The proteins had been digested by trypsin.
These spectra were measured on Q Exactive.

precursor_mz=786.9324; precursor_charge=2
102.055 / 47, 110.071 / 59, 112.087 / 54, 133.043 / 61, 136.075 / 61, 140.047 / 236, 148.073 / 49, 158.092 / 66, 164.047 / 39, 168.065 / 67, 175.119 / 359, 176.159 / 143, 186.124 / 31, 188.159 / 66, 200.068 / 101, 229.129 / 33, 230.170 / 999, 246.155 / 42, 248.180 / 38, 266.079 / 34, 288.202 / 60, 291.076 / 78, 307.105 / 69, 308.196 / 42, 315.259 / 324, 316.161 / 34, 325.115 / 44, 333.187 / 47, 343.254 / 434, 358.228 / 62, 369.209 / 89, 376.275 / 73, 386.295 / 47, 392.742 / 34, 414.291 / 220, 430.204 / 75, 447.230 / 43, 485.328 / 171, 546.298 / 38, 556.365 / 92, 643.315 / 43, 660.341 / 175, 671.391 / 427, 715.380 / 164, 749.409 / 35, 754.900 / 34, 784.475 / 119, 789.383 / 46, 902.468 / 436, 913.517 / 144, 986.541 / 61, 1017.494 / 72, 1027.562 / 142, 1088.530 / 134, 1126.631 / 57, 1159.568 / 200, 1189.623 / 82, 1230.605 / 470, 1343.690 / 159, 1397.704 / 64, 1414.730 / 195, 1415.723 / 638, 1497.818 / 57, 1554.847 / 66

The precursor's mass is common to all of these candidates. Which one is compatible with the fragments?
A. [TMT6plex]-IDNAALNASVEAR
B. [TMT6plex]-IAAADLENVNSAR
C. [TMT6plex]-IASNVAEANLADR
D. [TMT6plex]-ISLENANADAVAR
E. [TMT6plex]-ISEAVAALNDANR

B, which is [TMT6plex]-IAAADLENVNSAR.

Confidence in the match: 0.99
Peaks accounted for:
m/z 102.055: imm E
m/z 112.087: imm R-NH3
m/z 158.092: y1-NH3
m/z 175.119: y1
m/z 229.129: y2-NH3
m/z 230.170: tag ion
m/z 246.155: y2
m/z 315.259: a1
m/z 316.161: y3-NH3
m/z 333.187: y3
m/z 343.254: b1
m/z 386.295: a2
m/z 414.291: b2
m/z 430.204: y4-NH3
m/z 447.230: y4
m/z 485.328: b3
m/z 546.298: y5
m/z 556.365: b4
m/z 643.315: y6-NH3
m/z 660.341: y6
m/z 671.391: b5
m/z 784.475: b6
m/z 789.383: y7
m/z 902.468: y8
m/z 913.517: b7
m/z 1017.494: y9
m/z 1027.562: b8
m/z 1088.530: y10
m/z 1126.631: b9
m/z 1159.568: y11
m/z 1230.605: y12